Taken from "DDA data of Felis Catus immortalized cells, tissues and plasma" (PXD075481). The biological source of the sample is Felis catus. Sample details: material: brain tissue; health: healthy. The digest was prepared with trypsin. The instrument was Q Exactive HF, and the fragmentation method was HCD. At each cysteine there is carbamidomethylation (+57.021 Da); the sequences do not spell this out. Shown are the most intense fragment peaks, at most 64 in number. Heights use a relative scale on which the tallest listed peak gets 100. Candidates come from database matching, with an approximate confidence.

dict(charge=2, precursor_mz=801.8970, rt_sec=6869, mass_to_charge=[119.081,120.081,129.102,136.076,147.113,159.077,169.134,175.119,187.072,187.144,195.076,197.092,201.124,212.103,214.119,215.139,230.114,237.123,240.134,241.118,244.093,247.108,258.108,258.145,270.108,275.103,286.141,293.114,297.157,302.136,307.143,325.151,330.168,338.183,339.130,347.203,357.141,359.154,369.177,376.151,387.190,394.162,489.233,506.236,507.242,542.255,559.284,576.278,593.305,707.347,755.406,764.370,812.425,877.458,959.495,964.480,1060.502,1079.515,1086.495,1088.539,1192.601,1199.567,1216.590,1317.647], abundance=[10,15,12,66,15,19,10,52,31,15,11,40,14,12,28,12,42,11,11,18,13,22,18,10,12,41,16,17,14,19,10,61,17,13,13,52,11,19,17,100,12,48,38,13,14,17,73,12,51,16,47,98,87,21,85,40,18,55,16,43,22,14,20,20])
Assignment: N(deam)AVTQEFGPVPDTAR - 0.98
Monoisotopic mass: 1601.7686 Da; Error: +6.8 ppm; Backbone bonds with an ion: 10 of 14; Species: Felis catus; Measured neutral mass: 1601.779 Da
Fragment ions: 175.119 y(1) | 347.203 y(3) | 559.284 y(5) | 755.406 y(7) | 812.425 y(8) | 959.495 y(9) | 1088.539 y(10) | 1216.590 y(11) | 1317.647 y(12) | 187.072 b(2) | 286.141 b(3) | 387.190 b(4) | 542.255 y(5)-NH3 | 1199.567 y(11)-NH3 | 369.177 b(4)-H2O | 159.077 a(2) | 258.145 a(3) | 359.154 internal-TQE | 120.081 imm. F